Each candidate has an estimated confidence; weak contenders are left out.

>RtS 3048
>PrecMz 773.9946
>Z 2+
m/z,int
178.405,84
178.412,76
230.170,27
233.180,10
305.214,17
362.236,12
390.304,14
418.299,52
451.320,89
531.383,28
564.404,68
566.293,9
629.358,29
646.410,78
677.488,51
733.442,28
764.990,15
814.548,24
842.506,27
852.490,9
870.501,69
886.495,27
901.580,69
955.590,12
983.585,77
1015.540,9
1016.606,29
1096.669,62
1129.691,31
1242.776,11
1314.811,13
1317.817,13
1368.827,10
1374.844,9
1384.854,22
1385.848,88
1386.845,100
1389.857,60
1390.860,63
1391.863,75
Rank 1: [+304.2071]-LLDSHLIK[+304.2071]
Chance of being right: 99%
Could also be: none found
Elemental formula: C59[13C]14H125N13[15N]4O18
Monoisotopic mass: 1545.9740 Da
Error: +0.4 ppm
Share of listed intensity explained: 53%
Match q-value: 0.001
From protein: 14-3-3 protein sigma (SFN, P31947)
Position in protein: 102-109
Protein's organism: Homo sapiens
Neutral mass: 1545.975 Da
Cleavage: one end was not made by the enzyme
Order taken from the database: none
Fragment annotation: y1 (451.320); y2 (564.404); y3 (677.488); y4 (814.548); y5 (901.580); y6 (1016.606); y7 (1129.691); b1 (418.299); b2 (531.383); b3 (646.410); b4 (733.442); b5 (870.501); b6 (983.585); b7 (1096.669); b5-H2O (852.490); a1 (390.304); a5 (842.506); a6 (955.590); prec-H2O²⁺ (764.990); whole tag (305.214)

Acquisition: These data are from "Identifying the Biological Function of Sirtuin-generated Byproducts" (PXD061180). Species: Homo sapiens. Experimental condition: strain: HCT116; material: cell lysate; extract: soluble fraction after 48-58 °C heat gradient; multiplexed treatments: water control, O-acetyl-ADP-ribose, ADP-ribose, nicotinamide, NAD, AMP (1 mM each). Proteins were digested with trypsin. Which instrument and fragmentation? Orbitrap Fusion Lumos and HCD.